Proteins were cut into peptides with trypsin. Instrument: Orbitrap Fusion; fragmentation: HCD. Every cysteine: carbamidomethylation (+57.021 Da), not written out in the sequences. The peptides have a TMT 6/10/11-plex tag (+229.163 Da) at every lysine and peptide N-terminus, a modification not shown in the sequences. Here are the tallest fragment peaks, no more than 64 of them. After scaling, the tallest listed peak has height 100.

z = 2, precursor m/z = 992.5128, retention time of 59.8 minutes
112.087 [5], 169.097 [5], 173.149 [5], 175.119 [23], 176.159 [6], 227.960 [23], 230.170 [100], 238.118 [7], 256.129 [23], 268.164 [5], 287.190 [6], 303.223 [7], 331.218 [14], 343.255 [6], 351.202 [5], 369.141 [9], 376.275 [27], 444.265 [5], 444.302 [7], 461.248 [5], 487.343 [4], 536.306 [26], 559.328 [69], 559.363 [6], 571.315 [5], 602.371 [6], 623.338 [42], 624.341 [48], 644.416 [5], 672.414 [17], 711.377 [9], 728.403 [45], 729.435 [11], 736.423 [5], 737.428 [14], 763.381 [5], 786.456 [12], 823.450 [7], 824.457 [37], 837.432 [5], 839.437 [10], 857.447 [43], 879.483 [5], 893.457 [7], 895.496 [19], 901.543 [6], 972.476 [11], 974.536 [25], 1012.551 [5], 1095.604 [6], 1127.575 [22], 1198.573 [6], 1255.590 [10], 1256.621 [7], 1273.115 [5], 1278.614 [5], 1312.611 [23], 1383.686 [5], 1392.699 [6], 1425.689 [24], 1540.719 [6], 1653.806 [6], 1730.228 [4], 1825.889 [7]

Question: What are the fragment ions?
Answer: 175.119 y1, 461.248 y4, 728.403 y7, 857.447 y8, 972.476 y9, 1198.573 y11, 1255.590 y12, 1312.611 y13, 1425.689 y14, 1540.719 y15, 1653.806 y16, 331.218 b1, 444.302 b2, 559.328 b3, 672.414 b4, 729.435 b5, 786.456 b6, 1012.551 b8, 1127.575 b9, 1256.621 b10, 711.377 y7-NH3, 839.437 y8-H2O, 303.223 a1, 644.416 a4, 268.164 internal PGI, 112.087 immonium R-NH3, 230.170 intact tag

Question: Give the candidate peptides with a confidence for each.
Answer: {"TLDIGGPEDEPGIQSAR": "very strong"}

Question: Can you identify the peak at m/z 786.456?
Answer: Assignment for m/z 786.456: b6, i.e. the first 6 residues (TLDIGG), charge 1+.

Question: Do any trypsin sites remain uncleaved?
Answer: Zero missed sites.

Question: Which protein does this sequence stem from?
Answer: palmitoyl-protein hydrolase (CG18815-RA, C0PV64), residues 70 to 86; number of other genes with the same peptide: 1.